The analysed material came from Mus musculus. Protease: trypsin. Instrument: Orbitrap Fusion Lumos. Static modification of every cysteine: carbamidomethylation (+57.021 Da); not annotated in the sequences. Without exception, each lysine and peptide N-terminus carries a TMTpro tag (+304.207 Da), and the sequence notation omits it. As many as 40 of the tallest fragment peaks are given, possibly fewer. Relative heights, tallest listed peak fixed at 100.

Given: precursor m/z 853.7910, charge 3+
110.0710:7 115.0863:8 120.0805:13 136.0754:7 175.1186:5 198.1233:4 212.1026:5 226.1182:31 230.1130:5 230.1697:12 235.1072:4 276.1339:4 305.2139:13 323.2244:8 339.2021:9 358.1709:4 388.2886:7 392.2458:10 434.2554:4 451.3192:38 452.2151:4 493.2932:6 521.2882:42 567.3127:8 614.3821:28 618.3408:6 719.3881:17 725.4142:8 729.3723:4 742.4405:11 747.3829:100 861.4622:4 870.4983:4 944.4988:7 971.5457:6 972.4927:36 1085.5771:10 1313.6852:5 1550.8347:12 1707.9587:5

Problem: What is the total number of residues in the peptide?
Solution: Its length is 16 residues.

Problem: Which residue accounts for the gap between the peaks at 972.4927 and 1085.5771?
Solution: Gap of 113.0844 observed, consistent with residue mass 113.0841 for leucine or isoleucine (L/I).

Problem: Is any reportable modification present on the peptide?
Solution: No modifications to list.

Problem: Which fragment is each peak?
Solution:
451.3192,y1+
614.3821,y2+
742.4405,y3+
870.4983,y4+
971.5457,y5+
392.2458,b1+
521.2882,b2+
618.3408,b3+
747.3829,b4+
972.4927,b6+
1085.5771,b7+
1313.6852,b9+
725.4142,y3-NH3+
729.3723,b4-H2O+
493.2932,a2+
719.3881,a4+
944.4988,a6+
198.1233,int(PQ-CO)
212.1026,int(QT-H2O)
226.1182,int(PQ)
230.1130,int(QT)
276.1339,int(FQ)
339.2021,int(PQI)
358.1709,int(QTQ)
452.2151,int(PEPQ)
567.3127,int(PQILD)
120.0805,imm. F
136.0754,imm. Y
305.2139,tag ion

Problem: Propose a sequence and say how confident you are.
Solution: SEPEPQILDFQTQQYK 99%

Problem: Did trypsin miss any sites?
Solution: The peptide contains none.

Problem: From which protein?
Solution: Peroxisomal acyl-coenzyme A oxidase 1 (Acox1, Q9R0H0), residues 315 to 330 (shared; other genes: 2).

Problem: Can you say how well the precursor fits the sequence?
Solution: The calculated value is m/z 853.7911, and the resulting error is -0.1 ppm.